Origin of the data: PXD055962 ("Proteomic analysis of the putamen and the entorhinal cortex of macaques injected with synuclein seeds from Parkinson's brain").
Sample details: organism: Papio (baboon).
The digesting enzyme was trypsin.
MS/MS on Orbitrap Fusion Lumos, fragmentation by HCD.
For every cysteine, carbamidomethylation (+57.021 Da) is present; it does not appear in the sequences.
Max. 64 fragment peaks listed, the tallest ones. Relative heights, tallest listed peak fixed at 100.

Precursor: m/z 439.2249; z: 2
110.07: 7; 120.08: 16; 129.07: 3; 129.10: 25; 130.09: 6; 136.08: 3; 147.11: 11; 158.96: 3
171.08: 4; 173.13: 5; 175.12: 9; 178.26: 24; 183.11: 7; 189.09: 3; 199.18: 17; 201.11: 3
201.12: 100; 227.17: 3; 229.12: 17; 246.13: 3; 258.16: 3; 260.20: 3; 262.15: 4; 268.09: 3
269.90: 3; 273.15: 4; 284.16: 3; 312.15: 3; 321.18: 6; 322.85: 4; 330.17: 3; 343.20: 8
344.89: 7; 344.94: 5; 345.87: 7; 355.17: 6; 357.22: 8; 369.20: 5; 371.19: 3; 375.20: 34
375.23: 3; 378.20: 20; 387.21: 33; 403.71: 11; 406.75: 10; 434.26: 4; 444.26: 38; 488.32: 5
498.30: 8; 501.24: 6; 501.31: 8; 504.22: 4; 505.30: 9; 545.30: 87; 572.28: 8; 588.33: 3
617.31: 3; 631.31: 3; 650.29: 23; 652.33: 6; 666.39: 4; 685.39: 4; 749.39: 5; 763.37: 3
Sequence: AGPM(ox)ALSSK (confidence 0.90)
PTMs: oxidation on M4; Formula: C36H64N10O13S; Calculated mass: 876.4375 Da; Explained intensity: 19%; Backbone bonds with an ion: 7 of 8; Residues the ladder does not order: none
Explained peaks: b(2) at 129.07; y(1)-H2O at 129.10; y(1)-NH3 at 130.09; y(1) at 147.11; y(3) at 321.18; y(7)-CH4SO++ at 343.20; y(7)++ at 375.20; y(8)++ at 403.71; y(4) at 434.26; y(5) at 505.30; y(6)-CH4SO at 588.33; y(6) at 652.33; y(7)-CH4SO at 685.39; y(7) at 749.39